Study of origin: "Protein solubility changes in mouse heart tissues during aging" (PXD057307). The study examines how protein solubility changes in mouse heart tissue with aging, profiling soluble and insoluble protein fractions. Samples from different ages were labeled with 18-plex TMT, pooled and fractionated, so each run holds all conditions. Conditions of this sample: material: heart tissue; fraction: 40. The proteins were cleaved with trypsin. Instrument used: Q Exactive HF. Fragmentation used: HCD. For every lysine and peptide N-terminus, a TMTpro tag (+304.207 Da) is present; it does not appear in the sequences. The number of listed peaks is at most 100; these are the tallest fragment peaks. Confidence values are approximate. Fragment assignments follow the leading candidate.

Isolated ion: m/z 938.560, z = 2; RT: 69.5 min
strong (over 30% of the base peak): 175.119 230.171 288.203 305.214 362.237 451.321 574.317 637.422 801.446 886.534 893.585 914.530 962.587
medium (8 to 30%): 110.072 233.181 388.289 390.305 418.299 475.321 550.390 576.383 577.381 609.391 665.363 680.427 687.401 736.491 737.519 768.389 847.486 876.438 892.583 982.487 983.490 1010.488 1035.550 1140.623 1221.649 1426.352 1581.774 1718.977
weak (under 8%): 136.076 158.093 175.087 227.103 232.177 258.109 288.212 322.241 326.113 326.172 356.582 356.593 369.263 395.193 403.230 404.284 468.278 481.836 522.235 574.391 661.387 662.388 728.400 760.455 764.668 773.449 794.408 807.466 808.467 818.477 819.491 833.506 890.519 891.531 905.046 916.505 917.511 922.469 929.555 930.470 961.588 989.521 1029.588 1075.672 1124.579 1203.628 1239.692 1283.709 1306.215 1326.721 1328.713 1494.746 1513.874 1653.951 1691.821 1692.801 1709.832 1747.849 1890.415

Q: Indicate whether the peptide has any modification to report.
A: No, there is none to report.

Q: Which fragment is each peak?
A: 451.321 y1 +K | 550.390 y2 +V | 637.422 y3 +S | 736.491 y4 +V | 962.587 y6 +PE | 1075.672 y7 +L | 362.237 b1 +G | 574.317 b3 +PD | 687.401 b4 +I | 801.446 b5 +N | 914.530 b6 +L | 1140.623 b8 +PE | 1239.692 b9 +V | 1326.721 b10 +S | 773.449 a5 | 886.534 a6 | 929.555 prec-H2O(2+) | 326.172 int. PDI | 305.214 intact tag

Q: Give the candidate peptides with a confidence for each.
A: GPDINLPEVSVK
Certainty: high
Other contenders: -

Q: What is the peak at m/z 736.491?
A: m/z 736.491 is identified as y4, representing the last 4 residues (VSVK), charge 1+.

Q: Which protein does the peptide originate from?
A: AHNAK nucleoprotein (Ahnak, E9Q616), residues 683 to 694.